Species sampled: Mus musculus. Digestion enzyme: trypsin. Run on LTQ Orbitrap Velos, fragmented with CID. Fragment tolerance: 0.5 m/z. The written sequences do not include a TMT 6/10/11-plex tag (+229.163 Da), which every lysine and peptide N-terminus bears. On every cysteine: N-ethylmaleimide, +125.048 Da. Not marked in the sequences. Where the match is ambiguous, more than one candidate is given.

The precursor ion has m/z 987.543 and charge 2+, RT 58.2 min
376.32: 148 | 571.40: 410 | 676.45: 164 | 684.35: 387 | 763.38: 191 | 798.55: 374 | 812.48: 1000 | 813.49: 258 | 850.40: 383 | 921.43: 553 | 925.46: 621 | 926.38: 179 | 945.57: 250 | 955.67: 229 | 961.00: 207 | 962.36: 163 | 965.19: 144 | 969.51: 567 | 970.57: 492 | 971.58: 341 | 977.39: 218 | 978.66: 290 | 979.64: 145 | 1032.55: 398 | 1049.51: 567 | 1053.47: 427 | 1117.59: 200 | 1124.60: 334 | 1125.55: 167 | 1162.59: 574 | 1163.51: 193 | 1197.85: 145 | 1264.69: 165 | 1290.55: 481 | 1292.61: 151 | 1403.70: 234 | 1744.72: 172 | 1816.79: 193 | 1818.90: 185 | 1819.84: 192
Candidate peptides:
1. CLLQIQASSGENK, confident, 99%
Modifications: only the fixed ones
Share of listed intensity explained: 61%
Bonds covered: 9 of 12
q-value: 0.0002
Taxon: Mus musculus
Ions assigned:
376.32,y_1
571.40,b_2
676.45,y_4
684.35,b_3
763.38,y_5
812.48,b_4
813.49,b_4 13C
850.40,y_6
921.43,y_7
925.46,b_5
926.38,b_5 13C
978.66,precursor-18^2
1049.51,y_8
1053.47,b_6
1124.60,b_7
1125.55,b_7 13C
1162.59,y_9
1163.51,y_9 13C
1290.55,y_10
1403.70,y_11